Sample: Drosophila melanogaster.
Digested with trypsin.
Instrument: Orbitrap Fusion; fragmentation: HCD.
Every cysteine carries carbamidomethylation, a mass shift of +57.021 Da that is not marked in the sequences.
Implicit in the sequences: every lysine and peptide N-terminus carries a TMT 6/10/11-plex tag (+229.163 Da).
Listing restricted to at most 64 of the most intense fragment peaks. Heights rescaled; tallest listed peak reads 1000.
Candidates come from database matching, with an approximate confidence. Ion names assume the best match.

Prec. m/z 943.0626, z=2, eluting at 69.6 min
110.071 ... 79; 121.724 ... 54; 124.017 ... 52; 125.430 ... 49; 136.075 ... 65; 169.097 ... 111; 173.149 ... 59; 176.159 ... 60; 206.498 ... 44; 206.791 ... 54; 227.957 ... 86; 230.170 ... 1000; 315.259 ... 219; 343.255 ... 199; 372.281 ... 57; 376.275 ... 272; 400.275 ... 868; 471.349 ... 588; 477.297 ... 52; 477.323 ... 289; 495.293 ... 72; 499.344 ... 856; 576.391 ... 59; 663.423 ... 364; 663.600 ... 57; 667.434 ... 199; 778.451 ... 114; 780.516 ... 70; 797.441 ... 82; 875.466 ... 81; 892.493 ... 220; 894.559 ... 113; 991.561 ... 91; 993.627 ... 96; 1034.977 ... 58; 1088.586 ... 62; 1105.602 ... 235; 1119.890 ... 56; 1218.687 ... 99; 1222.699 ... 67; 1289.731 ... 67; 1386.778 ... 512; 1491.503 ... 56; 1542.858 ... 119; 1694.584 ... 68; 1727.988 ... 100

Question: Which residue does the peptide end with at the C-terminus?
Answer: K = lysine.

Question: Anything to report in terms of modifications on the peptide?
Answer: No reportable modification.

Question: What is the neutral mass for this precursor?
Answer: The neutral mass is 1884.111 Da, from (m/z − 1.00728) × 2.

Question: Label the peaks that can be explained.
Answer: 376.275: y1, 477.323: y2, 576.391: y3, 663.423: y4, 778.451: y5, 892.493: y6, 991.561: y7, 1105.602: y8, 1218.687: y9, 1289.731: y10, 1386.778: y11, 1542.858: y13, 343.255: b1, 400.275: b2, 499.344: b3, 667.434: b5, 780.516: b6, 894.559: b7, 993.627: b8, 1222.699: b10, 875.466: y6-NH3, 1088.586: y8-NH3, 315.259: a1, 372.281: a2, 471.349: a3, 169.097: internal PA, 495.293: internal PAINV, 230.170: tag ion

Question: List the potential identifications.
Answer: LGVPAINVNDSVTK
ID confidence: very high

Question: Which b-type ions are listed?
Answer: b1, b2, b3, b5, b6, b7, b8 and b10.